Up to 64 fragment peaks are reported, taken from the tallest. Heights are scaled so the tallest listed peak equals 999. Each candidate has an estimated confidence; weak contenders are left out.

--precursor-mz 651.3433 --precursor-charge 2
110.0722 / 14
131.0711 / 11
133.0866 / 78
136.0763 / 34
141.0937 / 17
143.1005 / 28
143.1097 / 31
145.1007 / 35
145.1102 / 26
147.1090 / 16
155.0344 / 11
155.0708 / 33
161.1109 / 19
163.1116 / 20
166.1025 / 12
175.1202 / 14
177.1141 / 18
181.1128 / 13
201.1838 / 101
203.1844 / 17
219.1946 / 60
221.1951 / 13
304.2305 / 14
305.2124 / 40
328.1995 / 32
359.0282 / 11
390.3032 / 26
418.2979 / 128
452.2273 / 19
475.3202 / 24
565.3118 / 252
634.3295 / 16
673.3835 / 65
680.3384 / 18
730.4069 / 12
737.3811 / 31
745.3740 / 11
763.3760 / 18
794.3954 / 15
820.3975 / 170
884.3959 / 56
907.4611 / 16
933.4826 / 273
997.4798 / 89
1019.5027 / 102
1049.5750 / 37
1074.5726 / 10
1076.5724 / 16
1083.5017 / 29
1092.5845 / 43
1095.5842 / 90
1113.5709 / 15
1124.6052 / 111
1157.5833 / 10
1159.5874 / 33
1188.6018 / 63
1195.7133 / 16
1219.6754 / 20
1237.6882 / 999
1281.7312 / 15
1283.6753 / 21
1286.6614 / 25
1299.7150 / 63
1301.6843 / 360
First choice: [+304.2054]-LGM[+15.9949]DGYRGI
Match confidence: 99%
Explained intensity: 33% | From protein: Lysozyme C (LYZ, P61626) | Protein's organism: Homo sapiens | Precursor neutral mass: 1300.672 Da | Specificity: one end was not made by the enzyme | Residues the ladder does not order: G5-R7, G8-I9
What each peak is:
- 565.31: y5
- 680.34: y6
- 884.40: y8
- 418.30: b1
- 475.32: b2
- 737.38: b4
- 1113.57: b7
- 328.20: y3-NH3
- 763.38: y7-CH4SO
- 820.40: y8-CH4SO
- 673.38: b4-CH4SO
- 730.41: b5-CH4SO
- 1049.58: b7-CH4SO
- 390.30: a1
- 1301.68: precursor
- 136.08: imm(Y)
- 305.21: tag ion

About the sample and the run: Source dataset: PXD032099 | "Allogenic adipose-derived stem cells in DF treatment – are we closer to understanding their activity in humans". Sample origin: Homo sapiens. The digesting enzyme was trypsin. Source instrument: Q Exactive. Processing: isotope clusters collapsed and converted to charge 1; other peaks left as measured.